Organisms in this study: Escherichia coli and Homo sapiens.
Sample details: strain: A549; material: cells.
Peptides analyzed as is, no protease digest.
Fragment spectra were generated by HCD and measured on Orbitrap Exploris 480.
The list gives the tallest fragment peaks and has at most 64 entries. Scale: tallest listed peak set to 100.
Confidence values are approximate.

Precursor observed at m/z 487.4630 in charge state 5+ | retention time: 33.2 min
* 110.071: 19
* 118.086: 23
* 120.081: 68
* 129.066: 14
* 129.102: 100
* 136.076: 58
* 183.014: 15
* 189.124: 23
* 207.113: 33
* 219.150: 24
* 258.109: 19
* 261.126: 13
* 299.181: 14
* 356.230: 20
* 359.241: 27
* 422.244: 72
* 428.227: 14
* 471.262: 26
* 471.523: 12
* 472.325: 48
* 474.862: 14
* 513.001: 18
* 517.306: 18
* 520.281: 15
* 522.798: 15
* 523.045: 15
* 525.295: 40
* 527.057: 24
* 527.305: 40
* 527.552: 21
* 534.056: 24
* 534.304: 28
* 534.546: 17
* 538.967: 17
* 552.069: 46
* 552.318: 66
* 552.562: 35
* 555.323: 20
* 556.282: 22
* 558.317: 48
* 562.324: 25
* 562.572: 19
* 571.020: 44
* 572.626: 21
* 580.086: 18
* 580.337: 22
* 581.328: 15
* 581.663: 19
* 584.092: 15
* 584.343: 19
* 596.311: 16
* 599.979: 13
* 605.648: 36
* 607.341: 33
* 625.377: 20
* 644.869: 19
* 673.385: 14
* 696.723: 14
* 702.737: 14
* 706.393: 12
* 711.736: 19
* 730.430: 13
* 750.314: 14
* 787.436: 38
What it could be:
  RAAEQYTPKAKYHGNVM[+15.9949]LLRA (very likely)
Formula: C107H173N33O30S
Theoretical neutral mass: 2432.2747 Da
Precursor mass error: +1.6 ppm
Matched intensity: 15%
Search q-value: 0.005
Source protein: Fatty acid synthase (FASN, P49327)
Location: 2428-2448
Measured neutral mass: 2432.279 Da
Fragment matches: imm. H at 110.071 | imm. Y at 136.076 | b3+ at 299.181 | y3+ at 359.241 | b4+ at 428.227 | y4+ at 472.325 | b5+ at 556.282 | b15+++ at 572.626 | b16+++ at 605.648